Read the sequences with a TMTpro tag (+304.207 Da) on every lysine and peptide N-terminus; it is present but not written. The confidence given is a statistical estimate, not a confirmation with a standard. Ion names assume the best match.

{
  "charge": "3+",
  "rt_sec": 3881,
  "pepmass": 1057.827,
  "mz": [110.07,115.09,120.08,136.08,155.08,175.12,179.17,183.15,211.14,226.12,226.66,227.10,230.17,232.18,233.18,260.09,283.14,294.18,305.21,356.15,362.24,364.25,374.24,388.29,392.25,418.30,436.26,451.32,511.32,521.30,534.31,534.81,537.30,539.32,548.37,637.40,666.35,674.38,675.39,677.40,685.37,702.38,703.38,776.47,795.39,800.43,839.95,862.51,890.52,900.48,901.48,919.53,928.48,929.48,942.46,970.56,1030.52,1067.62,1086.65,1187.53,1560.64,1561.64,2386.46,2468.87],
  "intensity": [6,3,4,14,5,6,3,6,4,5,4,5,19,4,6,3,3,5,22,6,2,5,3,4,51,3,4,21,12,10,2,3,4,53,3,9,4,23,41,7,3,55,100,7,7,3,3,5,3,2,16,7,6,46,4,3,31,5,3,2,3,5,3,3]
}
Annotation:
immonium F	120.08
immonium Y	136.08
cleaved tag	305.21
b1+	436.26
y1+	451.32
b2+	537.30
y2+	637.40
b3+	666.35
b4+	795.39
y4+	862.51
y5+	919.53
b5+	942.46
b11+	1560.64
b11+ isotope	1561.64
Top hit: MTEEFDEDSGDYPLTM[+15.9949]AGPQWK
Reliability: very likely
Not ruled out: none
Elemental formula: C127[13C]14H209N27[15N]4O47S2
Bonds covered: 10 of 21
Protein match: Cohesin subunit SA-2 (STAG2, Q8N3U4)
Residues: 148-169
Species: Homo sapiens
Order not shown by the fragments: D6-D11, Y12-A17, P19-Q20

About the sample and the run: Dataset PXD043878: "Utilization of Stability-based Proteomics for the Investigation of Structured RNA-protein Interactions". Sample organism: Homo sapiens. Sample conditions: strain: LNCaP; material: nuclear lysate. Proteins were subjected to digestion with trypsin. The instrument was Orbitrap Exploris 480, and the fragmentation method was HCD.